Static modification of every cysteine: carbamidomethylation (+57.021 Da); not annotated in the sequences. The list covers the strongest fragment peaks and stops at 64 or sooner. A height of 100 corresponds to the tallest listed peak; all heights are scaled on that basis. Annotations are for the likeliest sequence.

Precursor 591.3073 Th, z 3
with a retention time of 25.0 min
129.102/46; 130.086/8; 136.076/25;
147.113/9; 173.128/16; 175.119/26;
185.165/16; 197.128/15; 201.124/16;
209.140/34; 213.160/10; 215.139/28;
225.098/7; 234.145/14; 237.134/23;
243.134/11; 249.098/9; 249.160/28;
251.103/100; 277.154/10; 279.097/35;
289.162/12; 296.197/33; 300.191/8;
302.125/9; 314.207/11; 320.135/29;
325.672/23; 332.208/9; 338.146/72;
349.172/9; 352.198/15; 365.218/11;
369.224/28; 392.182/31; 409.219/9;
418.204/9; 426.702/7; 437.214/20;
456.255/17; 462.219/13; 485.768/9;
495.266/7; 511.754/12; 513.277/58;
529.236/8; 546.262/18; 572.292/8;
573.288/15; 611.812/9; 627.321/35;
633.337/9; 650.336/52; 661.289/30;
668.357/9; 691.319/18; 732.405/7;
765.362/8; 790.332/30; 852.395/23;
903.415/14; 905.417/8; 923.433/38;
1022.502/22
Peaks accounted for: {"175.12": "y1", "296.20": "internal VLT-H2O", "300.19": "internal TVV", "314.21": "internal VLT", "320.14": "b3-H2O", "325.67": "y6++", "338.15": "b3", "352.20": "y3-NH3", "369.22": "y3", "409.22": "a4", "426.70": "y8++", "437.21": "b4", "456.26": "y4", "462.22": "y9++", "495.27": "y5-H2O", "511.75": "y10++", "513.28": "y5", "611.81": "y12++", "633.34": "b6-H2O", "650.34": "y6", "668.36": "y13++", "732.41": "b7-H2O", "765.36": "y7", "852.40": "y8", "905.42": "y9-H2O", "923.43": "y9", "1022.50": "y10"}
Proposed peptide: AEHVLTVVASDHGSPPR
Assignment confidence: 0.99
Could also be: nothing close
Modified residues: none; Elemental formula: C76H122N24O25; Precursor mass error: -0.7 ppm; Share of listed intensity explained: 44%; Backbone bonds with an ion: 12 of 16; From protein: Protocadherin-16 (DCHS1, Q96JQ0); Protein positions: 1613-1629; Precursor neutral mass: 1770.900 Da

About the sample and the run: The specimen is from Homo sapiens. The sample: clinical group: histologically normal; time: fetal; material: testis; extract: basic reversed-phase peptide fractionation; method: basic reversed-phase fractionation, LTQ Orbitrap Elite; fraction: 13. Peptides were generated by digestion with trypsin. Which fragmentation method? HCD.